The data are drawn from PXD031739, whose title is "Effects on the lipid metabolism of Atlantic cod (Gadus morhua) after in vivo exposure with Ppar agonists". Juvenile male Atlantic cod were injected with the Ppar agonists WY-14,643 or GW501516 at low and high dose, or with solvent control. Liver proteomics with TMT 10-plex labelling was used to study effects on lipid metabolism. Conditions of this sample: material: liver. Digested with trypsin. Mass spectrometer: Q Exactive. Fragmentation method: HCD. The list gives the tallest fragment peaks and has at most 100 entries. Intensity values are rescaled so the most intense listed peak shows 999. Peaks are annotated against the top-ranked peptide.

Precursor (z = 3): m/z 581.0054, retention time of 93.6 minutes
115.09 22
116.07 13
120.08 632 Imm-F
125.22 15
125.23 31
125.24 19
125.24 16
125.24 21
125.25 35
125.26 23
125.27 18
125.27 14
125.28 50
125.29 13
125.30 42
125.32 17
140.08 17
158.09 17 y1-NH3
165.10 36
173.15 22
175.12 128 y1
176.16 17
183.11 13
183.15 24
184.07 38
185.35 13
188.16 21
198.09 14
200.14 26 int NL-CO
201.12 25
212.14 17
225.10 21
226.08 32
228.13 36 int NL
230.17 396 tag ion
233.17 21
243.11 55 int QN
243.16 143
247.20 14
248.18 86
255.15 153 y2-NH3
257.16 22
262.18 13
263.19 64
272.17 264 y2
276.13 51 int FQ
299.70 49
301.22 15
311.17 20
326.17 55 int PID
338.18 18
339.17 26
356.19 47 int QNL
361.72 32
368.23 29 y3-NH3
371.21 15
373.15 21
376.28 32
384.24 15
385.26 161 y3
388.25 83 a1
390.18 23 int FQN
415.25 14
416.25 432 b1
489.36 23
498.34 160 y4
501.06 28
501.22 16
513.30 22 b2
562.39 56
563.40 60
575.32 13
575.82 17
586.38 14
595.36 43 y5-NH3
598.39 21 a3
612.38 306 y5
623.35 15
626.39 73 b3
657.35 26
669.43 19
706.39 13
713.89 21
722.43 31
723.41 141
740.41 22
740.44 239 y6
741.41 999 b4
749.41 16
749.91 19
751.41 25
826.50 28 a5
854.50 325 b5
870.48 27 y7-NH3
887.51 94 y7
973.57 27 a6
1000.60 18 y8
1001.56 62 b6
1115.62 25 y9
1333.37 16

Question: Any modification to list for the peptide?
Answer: Yep: a TMT 6/10/11-plex tag on the N-terminus.

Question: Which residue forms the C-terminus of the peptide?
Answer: R, that is, arginine.

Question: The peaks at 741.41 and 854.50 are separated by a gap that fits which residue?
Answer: The residue mass of leucine or isoleucine (L/I) is 113.08, which matches the gap of 113.09.

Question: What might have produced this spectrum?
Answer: [TMT6plex]-WPIDLFQNLLPR (0.99)

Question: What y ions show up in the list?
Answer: y1, y2, y3, y4, y5, y6, y7, y8 and y9.

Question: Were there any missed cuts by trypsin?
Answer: No missed sites.

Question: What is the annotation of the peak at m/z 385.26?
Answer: m/z 385.26 is y3: the last 3 residues (LPR), charge 1+.

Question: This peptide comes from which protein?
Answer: Alpha-1,4 glucan phosphorylase (PYGM, A0A8C5CAC6), residues 388 to 399.